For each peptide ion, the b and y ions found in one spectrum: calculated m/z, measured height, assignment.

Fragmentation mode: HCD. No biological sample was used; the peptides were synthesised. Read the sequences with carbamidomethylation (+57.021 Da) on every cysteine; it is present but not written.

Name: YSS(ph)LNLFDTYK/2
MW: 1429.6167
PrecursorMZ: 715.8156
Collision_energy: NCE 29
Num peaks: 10
147.113 65 y1+
251.103 31 b2+
310.176 22 y2+
411.224 31 y3+
526.251 48 y4+
673.319 100 y5+
786.403 91 y6+
900.446 88 y7+
1013.530 45 y8+
1180.529 28 y9+

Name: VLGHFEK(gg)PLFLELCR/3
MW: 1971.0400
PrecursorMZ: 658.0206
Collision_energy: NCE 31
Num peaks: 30
175.119 7 y1+
213.160 8 b2+
270.181 1 b3+
335.150 7 y2+
345.684 2 y5++
407.240 11 b4+
419.218 2 y6++
448.234 28 y3+
463.248 11 b7++
511.775 8 b8++
524.286 15 y8++
554.309 32 b5+
568.317 25 b9++
577.276 63 y4+
641.851 16 b10++
645.355 6 y9++
683.351 16 b6+
690.360 93 y5+
698.393 5 b11++
762.914 1 b12++
783.411 2 y11++
837.429 100 y6+
851.940 4 y12++
880.451 11 y13++
925.489 28 b7+
936.993 4 y14++
950.513 15 y7+
1047.566 34 y8+
1135.626 4 b9+
1282.694 1 b10+

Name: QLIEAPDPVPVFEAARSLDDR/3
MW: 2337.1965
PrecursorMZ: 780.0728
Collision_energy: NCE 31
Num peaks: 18
175.119 19 y1+
242.150 25 b2+
290.146 40 y2+
355.234 12 b3+
452.236 2 y8++
484.277 5 b4+
555.314 4 b5+
605.289 2 y5+
688.352 13 y12++
737.886 2 y13++
786.412 100 y14++
843.926 5 y15++
892.452 55 y16++
903.464 2 y8+
927.971 17 y17++
992.492 18 y18++
1049.034 15 y19++
1375.696 2 y12+

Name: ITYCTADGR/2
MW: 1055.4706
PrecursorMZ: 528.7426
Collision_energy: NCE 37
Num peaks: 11
175.119 8 y1+
215.139 24 b2+
232.140 96 y2+
340.145 6 y6++
347.167 9 y3+
418.204 20 y4+
421.677 3 y7++
519.252 68 y5+
679.283 96 y6+
842.346 100 y7+
943.394 55 y8+

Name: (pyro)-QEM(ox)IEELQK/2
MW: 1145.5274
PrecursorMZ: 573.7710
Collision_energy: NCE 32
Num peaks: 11
147.113 32 y1+
241.082 5 b2+
275.171 11 y2+
388.117 100 b3+
388.255 13 y3+
453.734 6 y7++
501.201 8 b4+
517.298 23 y4+
630.244 6 b5+
646.341 54 y5+
759.425 29 y6+

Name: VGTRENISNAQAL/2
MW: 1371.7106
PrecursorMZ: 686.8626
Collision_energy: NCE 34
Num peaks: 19
132.102 46 y1+
157.097 5 b2+
203.139 45 y2+
331.198 10 y3+
385.711 13 b7++
414.246 10 b4+
429.227 14 b8++
486.249 51 b9++
521.767 94 b10++
543.289 8 b5+
585.797 6 b11++
621.315 25 b12++
657.331 47 b6+
770.416 76 b7+
857.448 53 b8+
971.490 82 b9+
1042.528 100 b10+
1170.586 39 b11+
1241.623 5 b12+

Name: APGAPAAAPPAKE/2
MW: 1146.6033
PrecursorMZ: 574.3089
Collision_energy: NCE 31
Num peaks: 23
148.060 6 y1+
169.097 18 b2+
226.119 70 b3+
276.155 17 y2+
297.156 95 b4+
347.193 2 y3+
426.235 43 y9++
444.245 8 y4+
461.753 3 y10++
465.246 9 b6+
536.283 20 b7+
538.790 52 y12++
541.298 95 y5+
607.320 25 b8+
612.335 13 y6+
683.372 10 y7+
754.409 7 y8+
801.425 3 b10+
851.462 100 y9+
872.462 15 b11+
922.499 3 y10+
979.521 19 y11+
1076.573 1 y12+